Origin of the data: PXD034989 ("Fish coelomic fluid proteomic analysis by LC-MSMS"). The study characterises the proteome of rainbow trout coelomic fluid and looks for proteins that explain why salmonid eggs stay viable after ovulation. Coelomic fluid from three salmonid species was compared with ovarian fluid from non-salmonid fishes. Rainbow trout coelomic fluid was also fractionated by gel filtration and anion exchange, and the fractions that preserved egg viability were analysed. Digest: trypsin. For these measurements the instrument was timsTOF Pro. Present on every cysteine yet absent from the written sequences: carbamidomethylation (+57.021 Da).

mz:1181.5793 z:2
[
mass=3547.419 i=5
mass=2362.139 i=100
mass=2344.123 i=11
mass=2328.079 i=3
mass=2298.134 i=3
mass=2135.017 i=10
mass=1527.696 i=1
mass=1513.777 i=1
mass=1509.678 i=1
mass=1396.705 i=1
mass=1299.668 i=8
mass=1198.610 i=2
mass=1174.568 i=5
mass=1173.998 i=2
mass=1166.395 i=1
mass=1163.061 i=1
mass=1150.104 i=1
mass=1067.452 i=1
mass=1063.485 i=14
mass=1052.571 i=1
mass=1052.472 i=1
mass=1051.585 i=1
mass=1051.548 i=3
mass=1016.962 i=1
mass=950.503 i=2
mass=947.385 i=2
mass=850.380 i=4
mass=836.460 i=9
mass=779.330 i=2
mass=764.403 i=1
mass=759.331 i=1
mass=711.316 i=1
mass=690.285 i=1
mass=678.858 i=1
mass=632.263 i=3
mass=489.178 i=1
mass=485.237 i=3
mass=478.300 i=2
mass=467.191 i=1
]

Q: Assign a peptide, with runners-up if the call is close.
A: VQQEM[+15.9949]FANVTFTNPFNFALK 99%

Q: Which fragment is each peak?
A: 2362.139 (p), 1063.485 (b9), 2135.017 (y18), 836.460 (y7), 1299.668 (y11), 850.380 (b7), 1051.548 (y9), 485.237 (b4), 632.263 (b5), 950.503 (y8), 947.385 (b8-NH3), 478.300 (y4), 1198.610 (y10), 779.330 (b6), 1509.678 (b13-NH3)